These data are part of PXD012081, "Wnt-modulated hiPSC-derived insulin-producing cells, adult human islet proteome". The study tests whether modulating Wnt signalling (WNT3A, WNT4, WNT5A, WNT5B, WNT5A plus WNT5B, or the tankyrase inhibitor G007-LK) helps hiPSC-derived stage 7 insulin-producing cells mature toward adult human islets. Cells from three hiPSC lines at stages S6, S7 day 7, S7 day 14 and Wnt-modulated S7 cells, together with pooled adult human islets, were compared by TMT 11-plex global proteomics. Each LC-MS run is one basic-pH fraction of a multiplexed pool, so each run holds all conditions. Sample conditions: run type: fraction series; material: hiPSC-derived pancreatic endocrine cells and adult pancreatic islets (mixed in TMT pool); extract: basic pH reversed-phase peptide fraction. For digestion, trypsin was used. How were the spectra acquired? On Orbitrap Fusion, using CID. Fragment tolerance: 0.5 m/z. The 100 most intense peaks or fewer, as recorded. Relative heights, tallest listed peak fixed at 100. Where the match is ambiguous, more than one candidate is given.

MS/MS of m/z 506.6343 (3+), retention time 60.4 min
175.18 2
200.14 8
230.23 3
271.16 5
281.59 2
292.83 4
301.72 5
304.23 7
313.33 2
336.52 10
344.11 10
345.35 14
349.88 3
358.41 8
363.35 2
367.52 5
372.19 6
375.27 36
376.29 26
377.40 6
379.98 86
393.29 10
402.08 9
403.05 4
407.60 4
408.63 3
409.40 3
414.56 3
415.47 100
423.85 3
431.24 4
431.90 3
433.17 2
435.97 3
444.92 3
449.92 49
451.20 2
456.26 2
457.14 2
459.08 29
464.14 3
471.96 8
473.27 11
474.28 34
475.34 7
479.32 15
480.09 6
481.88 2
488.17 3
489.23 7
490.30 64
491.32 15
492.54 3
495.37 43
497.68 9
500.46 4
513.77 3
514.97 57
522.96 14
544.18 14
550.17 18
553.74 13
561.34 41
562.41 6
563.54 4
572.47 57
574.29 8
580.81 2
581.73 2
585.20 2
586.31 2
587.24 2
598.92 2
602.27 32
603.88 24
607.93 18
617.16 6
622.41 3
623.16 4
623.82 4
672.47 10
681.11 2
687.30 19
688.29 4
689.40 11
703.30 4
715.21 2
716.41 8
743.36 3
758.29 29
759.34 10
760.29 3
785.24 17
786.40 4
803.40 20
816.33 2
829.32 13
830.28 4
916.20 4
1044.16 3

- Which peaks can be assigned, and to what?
  376.29,y1 +K[+229.1629]
490.30,y2 +N
561.34,y3 +A
689.40,y4 +Q
345.35,y4++
574.29,b3 +[+229.1629]-C[+57.0215]AL
687.30,b4 +L
758.29,b5 +A
379.98,b5++
829.32,b6 +A
415.47,b6++
479.32,b7++ +Q
514.97,b8++ +A
672.47,y4-NH3
473.27,y2-NH3 or y7++
377.40,y1 13C
491.32,y2 13C
562.41,y3 13C
688.29,b4 13C
759.34,b5 13C
830.28,b6 13C

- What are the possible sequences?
  [+229.1629]-C[+57.0215]ALLAAQANK[+229.1629]
Probability correct: 99%

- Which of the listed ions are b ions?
  b3, b4, b5, b6, b7 and b8.

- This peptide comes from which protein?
  Rabankyrin-5 (ANKFY1, Q9P2R3), residues 34 to 43.

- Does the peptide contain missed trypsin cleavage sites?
  No missed sites.